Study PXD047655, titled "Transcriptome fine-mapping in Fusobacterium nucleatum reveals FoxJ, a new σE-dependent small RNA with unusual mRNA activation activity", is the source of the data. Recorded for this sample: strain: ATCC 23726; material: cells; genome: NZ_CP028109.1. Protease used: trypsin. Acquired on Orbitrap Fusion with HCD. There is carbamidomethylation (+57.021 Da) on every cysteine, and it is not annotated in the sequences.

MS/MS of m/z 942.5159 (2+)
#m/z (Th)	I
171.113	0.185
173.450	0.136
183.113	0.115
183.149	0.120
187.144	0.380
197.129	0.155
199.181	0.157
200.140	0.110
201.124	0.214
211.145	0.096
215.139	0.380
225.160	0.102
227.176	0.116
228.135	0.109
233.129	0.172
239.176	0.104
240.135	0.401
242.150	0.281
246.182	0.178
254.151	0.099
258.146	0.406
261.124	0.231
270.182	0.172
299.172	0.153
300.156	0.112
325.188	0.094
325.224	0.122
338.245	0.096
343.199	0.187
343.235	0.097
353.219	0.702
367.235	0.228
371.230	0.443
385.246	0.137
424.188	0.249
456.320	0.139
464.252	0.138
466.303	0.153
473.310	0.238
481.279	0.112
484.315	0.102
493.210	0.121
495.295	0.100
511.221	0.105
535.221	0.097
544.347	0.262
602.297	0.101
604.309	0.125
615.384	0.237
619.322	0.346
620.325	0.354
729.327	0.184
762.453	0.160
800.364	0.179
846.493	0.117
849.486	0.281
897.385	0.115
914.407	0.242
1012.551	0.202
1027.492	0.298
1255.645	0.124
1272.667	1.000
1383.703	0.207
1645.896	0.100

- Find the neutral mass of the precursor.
  1883.017 Da = 2 × (m/z − 1.00728).

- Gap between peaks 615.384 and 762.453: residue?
  gap=147.069; residue=phenylalanine (F); residue mass=147.068

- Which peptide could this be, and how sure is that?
  IGVTLQPYYSFAANIVK (0.99)

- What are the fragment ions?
  171.113 b2; 240.135 int. GVT-H2O; 246.182 y2; 258.146 int. GVT; 270.182 b3; 299.172 int. ANI; 325.188 int. TLQ-H2O; 343.199 int. TLQ; 343.235 a4; 353.219 b4-H2O; 371.230 b4; 424.188 int. PYY; 456.320 a5; 466.303 b5-H2O; 473.310 y4; 484.315 b5; 511.221 int. PYYS; 544.347 y5; 615.384 y6; 729.327 int. PYYSFA; 762.453 y7; 849.486 y8; 1012.551 y9; 1255.645 y11-NH3; 1272.667 y11; 1383.703 y12-NH3

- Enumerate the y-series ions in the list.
  y2, y4, y5, y6, y7, y8, y9 and y11.